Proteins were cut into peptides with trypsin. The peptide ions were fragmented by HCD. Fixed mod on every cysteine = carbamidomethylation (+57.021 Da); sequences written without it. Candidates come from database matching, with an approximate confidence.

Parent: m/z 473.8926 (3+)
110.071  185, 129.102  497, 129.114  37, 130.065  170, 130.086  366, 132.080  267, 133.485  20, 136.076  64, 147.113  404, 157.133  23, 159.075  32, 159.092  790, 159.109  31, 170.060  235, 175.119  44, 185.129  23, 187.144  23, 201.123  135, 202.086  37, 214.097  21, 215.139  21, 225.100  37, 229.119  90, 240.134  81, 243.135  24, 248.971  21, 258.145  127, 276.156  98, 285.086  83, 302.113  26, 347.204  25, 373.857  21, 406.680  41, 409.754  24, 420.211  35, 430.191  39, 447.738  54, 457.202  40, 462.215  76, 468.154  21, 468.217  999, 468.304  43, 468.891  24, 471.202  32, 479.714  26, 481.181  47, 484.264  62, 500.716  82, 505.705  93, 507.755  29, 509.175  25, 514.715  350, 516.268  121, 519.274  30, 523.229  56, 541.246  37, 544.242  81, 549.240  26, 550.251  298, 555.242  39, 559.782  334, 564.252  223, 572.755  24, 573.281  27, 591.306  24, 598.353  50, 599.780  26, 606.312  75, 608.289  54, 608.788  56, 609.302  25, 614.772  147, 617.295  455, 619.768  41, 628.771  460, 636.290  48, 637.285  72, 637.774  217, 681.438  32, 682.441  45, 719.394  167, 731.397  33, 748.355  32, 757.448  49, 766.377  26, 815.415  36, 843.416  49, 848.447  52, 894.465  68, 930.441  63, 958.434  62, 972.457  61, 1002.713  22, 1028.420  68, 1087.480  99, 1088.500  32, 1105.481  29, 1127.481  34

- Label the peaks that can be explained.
  - y(1), 147.113
- y(2), 276.156
- y(5), 591.306
- y(7), 894.465
- y(7)++, 447.738
- y(8)++, 516.268
- y(9)++, 559.782
- y(10)++, 617.295
- b(2), 302.113
- b(7)++, 479.714
- b(8)++, 523.229
- b(9)++, 572.755
- b(10)++, 637.285
- y(1)-H2O, 129.102
- y(1)-NH3, 130.086
- y(2)-H2O, 258.145
- y(2)-NH3++, 130.065
- y(5)-H2O, 573.281
- y(8)-NH3++, 507.755
- y(10)-H2O++, 608.289
- y(10)-NH3++, 608.788
- b(6)-NH3++, 406.680
- b(7)-NH3++, 471.202
- b(8)-NH3, 1028.420
- b(8)-NH3++, 514.715
- b(9)-NH3, 1127.481
- b(9)-NH3++, 564.252
- b(10)-NH3++, 628.771
- p-NH3+++, 468.217
- internal-VE-CO, 201.123
- internal-SH, 225.100
- internal-VE, 229.119
- immonium H, 110.071
- immonium R, 129.114
- immonium W, 159.092

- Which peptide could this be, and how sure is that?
  WDSHFRESVEK (secure)

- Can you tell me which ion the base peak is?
  The ion at m/z 468.217 is p-NH3+++, corresponding to the whole peptide after loss of ammonia.

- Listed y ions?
  y1, y2, y5, y7, y8, y9 and y10.

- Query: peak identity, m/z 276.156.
  m/z 276.156 is y(2): the last 2 residues (EK), charge 1+.